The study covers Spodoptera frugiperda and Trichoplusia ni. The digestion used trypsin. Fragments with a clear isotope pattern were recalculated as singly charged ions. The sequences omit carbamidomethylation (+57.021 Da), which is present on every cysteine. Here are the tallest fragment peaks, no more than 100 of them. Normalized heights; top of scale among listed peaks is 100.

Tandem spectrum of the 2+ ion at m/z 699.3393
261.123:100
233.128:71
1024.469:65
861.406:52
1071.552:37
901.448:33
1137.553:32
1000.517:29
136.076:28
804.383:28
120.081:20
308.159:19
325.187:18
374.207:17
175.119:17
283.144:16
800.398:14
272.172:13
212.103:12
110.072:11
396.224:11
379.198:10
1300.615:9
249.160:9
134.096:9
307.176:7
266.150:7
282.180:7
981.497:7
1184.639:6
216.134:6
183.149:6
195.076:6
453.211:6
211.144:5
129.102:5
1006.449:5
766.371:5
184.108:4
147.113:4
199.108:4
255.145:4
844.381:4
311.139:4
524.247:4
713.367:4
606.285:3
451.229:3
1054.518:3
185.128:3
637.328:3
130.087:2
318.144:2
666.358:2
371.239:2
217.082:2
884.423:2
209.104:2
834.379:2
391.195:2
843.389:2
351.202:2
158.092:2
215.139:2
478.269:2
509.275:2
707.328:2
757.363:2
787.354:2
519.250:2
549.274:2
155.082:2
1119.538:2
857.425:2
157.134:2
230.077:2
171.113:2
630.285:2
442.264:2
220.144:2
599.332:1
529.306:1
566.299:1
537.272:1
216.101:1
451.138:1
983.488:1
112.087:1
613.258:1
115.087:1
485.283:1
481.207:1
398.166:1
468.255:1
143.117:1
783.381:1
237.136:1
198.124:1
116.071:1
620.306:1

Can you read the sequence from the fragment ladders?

Charge 2+ and m/z 699.3393 put the neutral mass of the precursor at 1396.664 Da.

y fragments, read from the C-terminus, starting with one water and one proton (19.018):
y1 175.119: +156.101 = R
y3 391.195: +216.076 = a gap (could be D + T, or E + S, in either order)
y4 519.250: +128.055 = Q
y5 606.285: +87.035 = S
y6 707.328: +101.043 = T
y7 804.383: +97.055 = P
y8 861.406: +57.023 = G
y9 1024.469: +163.063 = Y
y10 1137.553: +113.084 = L/I
y11 1300.615: +163.062 = Y
Delta (MH+ - last y): 97.06 = P

In the b series, reading runs from the N-terminus and begins at a proton (1.007):
b2 261.123: +260.116 = a gap (could be L/I + M(+15.99), or P + Y, in either order)
b3 374.207: +113.084 = L/I
b4 537.272: +163.065 = Y

The steps fix PYLYGPTSQ[gap 216.076]R, where a mass stands for residues that they leave open. L stands for leucine or isoleucine, which have the same mass.

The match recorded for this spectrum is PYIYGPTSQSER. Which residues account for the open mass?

216.076 Da is SE, whose residues add up to 216.075.
The peptide's calculated mass is 1396.662 Da.

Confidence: 0.99
Fragment ions: R-NH3 immonium 112.087; Y immonium 136.076; internal-GP 155.082; y1-NH3 158.092; internal-PT-CO 171.113; y1 175.119; internal-PT 199.108; internal-SE 217.082; a2 233.128; b2 261.123; internal-YGP 318.144; b3 374.207; y3 391.195; a4 509.275; y4 519.250; b4 537.272; y5 606.285; y6 707.328; y7-NH3 787.354; y7 804.383; y8-H2O 843.389; y8-NH3 844.381; y8 861.406; y9-H2O 1006.449; y9 1024.469; y10-H2O 1119.538; y10 1137.553; y11 1300.615